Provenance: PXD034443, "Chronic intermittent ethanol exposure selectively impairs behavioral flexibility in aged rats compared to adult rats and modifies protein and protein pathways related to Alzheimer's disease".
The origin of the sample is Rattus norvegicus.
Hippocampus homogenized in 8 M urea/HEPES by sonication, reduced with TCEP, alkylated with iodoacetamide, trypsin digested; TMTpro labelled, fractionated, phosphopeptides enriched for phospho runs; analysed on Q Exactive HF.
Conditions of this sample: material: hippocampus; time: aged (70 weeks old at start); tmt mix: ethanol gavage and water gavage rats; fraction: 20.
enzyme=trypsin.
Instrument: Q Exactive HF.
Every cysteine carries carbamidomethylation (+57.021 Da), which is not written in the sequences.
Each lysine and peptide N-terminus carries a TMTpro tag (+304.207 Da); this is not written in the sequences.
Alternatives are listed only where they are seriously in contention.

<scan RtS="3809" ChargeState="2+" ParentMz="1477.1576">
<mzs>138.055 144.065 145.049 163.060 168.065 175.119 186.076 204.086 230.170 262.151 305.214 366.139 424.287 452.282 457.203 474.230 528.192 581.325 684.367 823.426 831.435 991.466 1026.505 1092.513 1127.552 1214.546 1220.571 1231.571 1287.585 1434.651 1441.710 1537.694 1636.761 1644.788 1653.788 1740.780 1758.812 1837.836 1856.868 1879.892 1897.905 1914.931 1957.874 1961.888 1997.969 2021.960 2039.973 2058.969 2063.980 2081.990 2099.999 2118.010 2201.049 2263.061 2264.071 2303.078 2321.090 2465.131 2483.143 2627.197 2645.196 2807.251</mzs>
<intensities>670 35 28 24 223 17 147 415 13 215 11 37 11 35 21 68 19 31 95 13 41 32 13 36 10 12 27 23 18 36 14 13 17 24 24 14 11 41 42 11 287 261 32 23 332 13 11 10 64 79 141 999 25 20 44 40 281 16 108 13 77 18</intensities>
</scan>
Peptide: FEN(+1038.38)QTCFPLPDSR (highly likely)
Modified residues: an N-glycan of composition HexNAc2Hex3Fuc1 on N3
Chemical formula: C118[13C]7H194N22[15N]2O55S
Calculated mass: 2952.3018 Da
Mass error: -0.4 ppm
Share of listed intensity explained: 74%
Source protein: Versican core protein (Fragments) (Vcan, Q9ERB4)
Location: 328-340
Observed mass: 2952.301 Da
Fragment ions: Y1 (2118.010), oxonium HexNAc fragment (138.055), oxonium HexNAc (204.086), Y2 (2321.090), Y0 (1914.931), oxonium HexNAc-2H2O (168.065), y2 (262.151), oxonium HexNAc-H2O (186.076), Y3 (2483.143), y6 (684.367), Y4 (2645.196), y4 (474.230), Y1+Fuc (2264.071), y7 (831.435), oxonium HexHexNAc (366.139), y9 (1092.513), b1 (452.282), oxonium HexNAc fragment (144.065), y8 (991.466), b2 (581.325), y10 (1220.571), b11 (1653.788), b7 (1231.571), y4-NH3 (457.203), oxonium Hex2HexNAc (528.192), Y5 (2807.251), b11-NH3 (1636.761), y1 (175.119), b9 (1441.710), b4 (823.426), b7-NH3 (1214.546), a1 (424.287), intact tag (305.214)